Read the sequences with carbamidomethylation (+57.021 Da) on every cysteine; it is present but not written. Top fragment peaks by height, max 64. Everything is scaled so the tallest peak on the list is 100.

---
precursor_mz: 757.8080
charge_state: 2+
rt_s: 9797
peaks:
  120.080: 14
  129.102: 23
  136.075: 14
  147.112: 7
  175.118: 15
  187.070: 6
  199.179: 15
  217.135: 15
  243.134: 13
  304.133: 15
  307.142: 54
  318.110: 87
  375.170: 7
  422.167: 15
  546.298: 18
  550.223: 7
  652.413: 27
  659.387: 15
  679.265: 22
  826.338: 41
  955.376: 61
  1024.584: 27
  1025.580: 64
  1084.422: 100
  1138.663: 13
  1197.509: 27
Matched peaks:
120.080	imm(F)
129.102	y1-H2O+
147.112	y1+
187.070	b2+
243.134	int. LE
307.142	y2+
318.110	b3+
422.167	y3+
550.223	y4+
679.265	y5+
826.338	y6+
955.376	y7+
1084.422	y8+
1197.509	y9+
Putative peptide: ADMLEEFEQDCK (prob. 0.99)
Explained intensity: 66% | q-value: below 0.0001

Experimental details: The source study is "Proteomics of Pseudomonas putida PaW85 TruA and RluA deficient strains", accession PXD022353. The sample derives from Pseudomonas putida KT2440. Recorded for this sample: strain: PaW85 (KT2440 isogenic); material: whole cells; genotype: rluA deletion; medium: M9 glucose + casamino acids; time: mid-log phase. The peptides come from proteins digested with trypsin. What were the spectra measured on? LTQ Orbitrap XL.